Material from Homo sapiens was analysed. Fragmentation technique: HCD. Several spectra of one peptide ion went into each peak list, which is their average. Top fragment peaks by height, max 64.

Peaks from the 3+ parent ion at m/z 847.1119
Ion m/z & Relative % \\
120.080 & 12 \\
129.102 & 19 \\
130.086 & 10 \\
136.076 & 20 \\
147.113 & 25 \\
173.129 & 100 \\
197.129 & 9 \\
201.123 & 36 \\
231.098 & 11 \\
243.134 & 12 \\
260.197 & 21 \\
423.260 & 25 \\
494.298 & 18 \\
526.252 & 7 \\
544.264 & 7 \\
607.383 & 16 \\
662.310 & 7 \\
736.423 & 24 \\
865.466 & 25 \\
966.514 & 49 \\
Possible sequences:
1) TLTKADLEMQIESLTEELAYLK, probability 0.90
Modifications: none
Monoisotopic mass: 2538.3139 Da
Bond coverage: 8 of 21
Protein match: Keratin, type I cytoskeletal 10 (KRT10, P13645)
Residues: 263-284
Order not fixed by the main ion series: T1-L14
Peak labels: y(1)-H2O 129.102; y(1)-NH3 130.086; Y immonium 136.076; y(1) 147.113; SL-CO internal 173.129; b(2)-H2O 197.129; SL internal 201.123; TE internal 231.098; LE internal 243.134; y(2) 260.197; y(3) 423.260; y(4) 494.298; y(5) 607.383; y(6) 736.423; y(7) 865.466; y(8) 966.514